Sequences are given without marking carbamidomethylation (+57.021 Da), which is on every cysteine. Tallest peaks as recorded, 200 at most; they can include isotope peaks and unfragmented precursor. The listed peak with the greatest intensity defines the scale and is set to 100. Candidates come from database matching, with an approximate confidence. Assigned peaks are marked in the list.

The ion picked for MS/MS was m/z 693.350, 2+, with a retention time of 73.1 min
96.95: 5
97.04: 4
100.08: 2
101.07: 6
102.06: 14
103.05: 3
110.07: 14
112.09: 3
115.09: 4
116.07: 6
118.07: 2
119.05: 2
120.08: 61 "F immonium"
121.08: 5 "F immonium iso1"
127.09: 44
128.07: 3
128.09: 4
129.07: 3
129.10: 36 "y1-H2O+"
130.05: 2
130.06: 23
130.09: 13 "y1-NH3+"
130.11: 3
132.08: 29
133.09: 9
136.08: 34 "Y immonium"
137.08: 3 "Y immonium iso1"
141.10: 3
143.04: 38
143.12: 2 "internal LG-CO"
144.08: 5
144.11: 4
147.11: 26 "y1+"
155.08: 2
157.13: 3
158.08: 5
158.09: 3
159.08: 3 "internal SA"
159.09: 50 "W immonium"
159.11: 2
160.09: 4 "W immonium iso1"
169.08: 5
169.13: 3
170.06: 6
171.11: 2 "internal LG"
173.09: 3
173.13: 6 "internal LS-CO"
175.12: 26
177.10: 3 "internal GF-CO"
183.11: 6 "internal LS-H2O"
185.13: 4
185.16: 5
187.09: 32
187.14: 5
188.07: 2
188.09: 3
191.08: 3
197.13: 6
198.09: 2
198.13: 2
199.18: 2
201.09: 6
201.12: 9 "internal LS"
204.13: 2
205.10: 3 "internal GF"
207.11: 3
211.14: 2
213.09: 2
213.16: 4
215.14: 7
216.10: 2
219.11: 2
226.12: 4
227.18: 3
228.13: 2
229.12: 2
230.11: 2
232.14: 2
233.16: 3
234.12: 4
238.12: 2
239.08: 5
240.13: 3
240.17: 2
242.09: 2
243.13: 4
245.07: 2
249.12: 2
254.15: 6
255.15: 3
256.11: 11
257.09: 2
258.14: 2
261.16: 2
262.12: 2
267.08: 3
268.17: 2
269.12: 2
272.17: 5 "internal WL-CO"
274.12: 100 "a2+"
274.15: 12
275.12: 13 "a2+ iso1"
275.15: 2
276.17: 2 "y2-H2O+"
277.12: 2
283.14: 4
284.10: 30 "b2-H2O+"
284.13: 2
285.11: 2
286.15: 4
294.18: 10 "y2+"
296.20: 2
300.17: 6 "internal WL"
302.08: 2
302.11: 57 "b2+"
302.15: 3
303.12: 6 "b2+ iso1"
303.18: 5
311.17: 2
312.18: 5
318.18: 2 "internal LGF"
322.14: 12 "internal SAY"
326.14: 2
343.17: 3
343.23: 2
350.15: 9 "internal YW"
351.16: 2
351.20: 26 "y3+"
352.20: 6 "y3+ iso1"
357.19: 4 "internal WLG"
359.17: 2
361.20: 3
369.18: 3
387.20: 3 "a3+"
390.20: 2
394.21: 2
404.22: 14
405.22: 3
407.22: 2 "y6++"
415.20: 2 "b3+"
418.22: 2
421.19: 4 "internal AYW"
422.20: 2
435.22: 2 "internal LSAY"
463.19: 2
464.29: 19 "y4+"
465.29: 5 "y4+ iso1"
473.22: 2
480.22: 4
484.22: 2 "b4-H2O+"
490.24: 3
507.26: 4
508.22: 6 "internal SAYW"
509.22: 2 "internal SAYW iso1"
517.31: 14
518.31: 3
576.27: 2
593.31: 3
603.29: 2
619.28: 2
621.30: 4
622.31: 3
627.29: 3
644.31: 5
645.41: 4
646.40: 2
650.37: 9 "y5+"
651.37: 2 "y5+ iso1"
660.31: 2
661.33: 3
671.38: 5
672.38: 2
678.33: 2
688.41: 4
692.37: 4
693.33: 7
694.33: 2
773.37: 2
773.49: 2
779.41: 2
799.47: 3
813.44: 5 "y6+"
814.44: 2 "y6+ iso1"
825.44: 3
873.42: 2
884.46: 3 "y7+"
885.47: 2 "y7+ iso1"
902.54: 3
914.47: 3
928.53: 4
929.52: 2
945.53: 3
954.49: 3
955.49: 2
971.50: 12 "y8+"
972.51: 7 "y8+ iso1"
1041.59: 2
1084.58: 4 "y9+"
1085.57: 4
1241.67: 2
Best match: DWLSAYWLGFK
Est. probability: 0.98
Modifications: none | Formula: C70H92N14O16 | Calculated monoisotopic mass: 1384.6816 Da | Bond coverage: 9 of 10 | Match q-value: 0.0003 | Precursor neutral mass: 1384.685 Da | Order not fixed by the main ion series: D1-W2

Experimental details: enzyme=trypsin. Fragmentation method: HCD.